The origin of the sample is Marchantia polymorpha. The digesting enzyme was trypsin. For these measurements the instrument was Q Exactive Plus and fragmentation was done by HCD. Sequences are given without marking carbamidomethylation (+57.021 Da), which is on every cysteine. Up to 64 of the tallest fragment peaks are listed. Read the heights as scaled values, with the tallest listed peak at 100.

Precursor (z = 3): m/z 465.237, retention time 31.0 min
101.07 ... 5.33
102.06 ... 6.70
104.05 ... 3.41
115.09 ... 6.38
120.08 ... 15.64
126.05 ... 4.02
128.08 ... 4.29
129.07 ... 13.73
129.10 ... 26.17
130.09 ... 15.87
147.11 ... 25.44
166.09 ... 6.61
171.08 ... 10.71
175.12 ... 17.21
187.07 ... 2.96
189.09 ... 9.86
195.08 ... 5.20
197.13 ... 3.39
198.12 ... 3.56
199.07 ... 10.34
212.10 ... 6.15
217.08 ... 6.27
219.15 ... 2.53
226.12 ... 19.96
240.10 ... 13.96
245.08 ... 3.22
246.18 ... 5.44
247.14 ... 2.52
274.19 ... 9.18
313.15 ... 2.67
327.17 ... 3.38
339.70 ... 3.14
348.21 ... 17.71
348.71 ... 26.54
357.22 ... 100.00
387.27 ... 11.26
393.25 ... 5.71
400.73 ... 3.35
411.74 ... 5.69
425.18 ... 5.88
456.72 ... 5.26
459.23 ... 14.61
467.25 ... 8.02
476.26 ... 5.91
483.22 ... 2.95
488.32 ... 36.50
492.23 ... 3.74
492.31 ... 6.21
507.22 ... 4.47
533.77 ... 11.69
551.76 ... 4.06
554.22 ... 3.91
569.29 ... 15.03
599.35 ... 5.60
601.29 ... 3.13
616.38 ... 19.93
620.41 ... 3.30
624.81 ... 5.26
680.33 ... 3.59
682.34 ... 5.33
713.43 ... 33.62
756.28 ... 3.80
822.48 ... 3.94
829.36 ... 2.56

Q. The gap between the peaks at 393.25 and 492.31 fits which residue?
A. For a gap of 99.06, the match is valine (V), with residue mass 99.07.

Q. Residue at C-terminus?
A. Lysine (K).

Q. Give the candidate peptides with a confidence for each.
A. QQADESDKVFVK (high, 99%)

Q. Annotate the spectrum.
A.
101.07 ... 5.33 a1
102.06 ... 6.70 E immonium
104.05 ... 3.41 none
115.09 ... 6.38 none
120.08 ... 15.64 F immonium
126.05 ... 4.02 none
128.08 ... 4.29 none
129.07 ... 13.73 none
129.10 ... 26.17 y1-H2O
130.09 ... 15.87 y1-NH3
147.11 ... 25.44 y1
166.09 ... 6.61 none
171.08 ... 10.71 none
175.12 ... 17.21 none
187.07 ... 2.96 none
189.09 ... 9.86 none
195.08 ... 5.20 none
197.13 ... 3.39 y3++
198.12 ... 3.56 none
199.07 ... 10.34 none
212.10 ... 6.15 none
217.08 ... 6.27 none
219.15 ... 2.53 none
226.12 ... 19.96 none
240.10 ... 13.96 b2-NH3
245.08 ... 3.22 none
246.18 ... 5.44 y2
247.14 ... 2.52 none
274.19 ... 9.18 none
313.15 ... 2.67 none
327.17 ... 3.38 none
339.70 ... 3.14 none
348.21 ... 17.71 none
348.71 ... 26.54 none
357.22 ... 100.00 none
387.27 ... 11.26 none
393.25 ... 5.71 y3
400.73 ... 3.35 none
411.74 ... 5.69 y7++
425.18 ... 5.88 b4-H2O
456.72 ... 5.26 none
459.23 ... 14.61 prec-H2O+++
467.25 ... 8.02 y8-H2O++
476.26 ... 5.91 y8++
483.22 ... 2.95 none
488.32 ... 36.50 none
492.23 ... 3.74 none
492.31 ... 6.21 y4
507.22 ... 4.47 none
533.77 ... 11.69 y9++
551.76 ... 4.06 none
554.22 ... 3.91 b5-H2O
569.29 ... 15.03 y10++
599.35 ... 5.60 none
601.29 ... 3.13 none
616.38 ... 19.93 none
620.41 ... 3.30 y5
624.81 ... 5.26 y11-NH3++
680.33 ... 3.59 none
682.34 ... 5.33 none
713.43 ... 33.62 none
756.28 ... 3.80 b7-H2O
822.48 ... 3.94 none
829.36 ... 2.56 none
Probable co-eluting peptide: ESPQTLVR (2+, m/z 465.26): y1 175.12, b2 217.08, y2 274.19, y3 387.27, y4 488.32, y5 616.38, y6 713.43